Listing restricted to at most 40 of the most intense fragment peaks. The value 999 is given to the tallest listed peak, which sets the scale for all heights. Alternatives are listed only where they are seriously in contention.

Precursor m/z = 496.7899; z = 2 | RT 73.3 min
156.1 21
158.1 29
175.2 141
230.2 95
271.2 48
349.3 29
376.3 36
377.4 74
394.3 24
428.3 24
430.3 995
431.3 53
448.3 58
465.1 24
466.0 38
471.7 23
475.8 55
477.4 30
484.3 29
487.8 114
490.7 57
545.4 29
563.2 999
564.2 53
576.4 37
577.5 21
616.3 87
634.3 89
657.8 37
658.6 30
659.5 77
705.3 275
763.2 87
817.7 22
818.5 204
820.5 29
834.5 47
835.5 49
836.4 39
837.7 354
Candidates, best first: {"[+229.1629]-FADAALR": "very strong, 99%"}
Elemental formula: C42[13C]4H74N11[15N]O12
Precursor error: -0.1 ppm
Cleavages seen: 6 of 6
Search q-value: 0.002
Protein match: Highly reducing polyketide synthase sdnO (PAPYR_8743, A0ABQ8UFG9)
Taxon: Paratrimastix pyriformis
Precursor neutral mass: 991.565 Da
Residues the ladder does not order: none
Fragment ions: 158.1 -> y1-NH3+, 175.2 -> y1+, 271.2 -> y2-NH3+, 349.3 -> a1+, 377.4 -> b1+, 430.3 -> y4+, 431.3 -> y4+ isotope, 448.3 -> b2+, 487.8 -> precursor-H2O++, 563.2 -> b3+, 564.2 -> b3+ isotope, 616.3 -> y6+ or b4-H2O+, 634.3 -> b4+, 705.3 -> b5+, 818.5 -> b6+

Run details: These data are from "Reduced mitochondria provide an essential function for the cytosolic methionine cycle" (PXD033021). Species: Paratrimastix pyriformis. Cleaved with trypsin. The mass spectrometer used was Orbitrap Fusion, with CID as the fragmentation method. Fragments were measured at unit resolution, so match them within 0.5 m/z.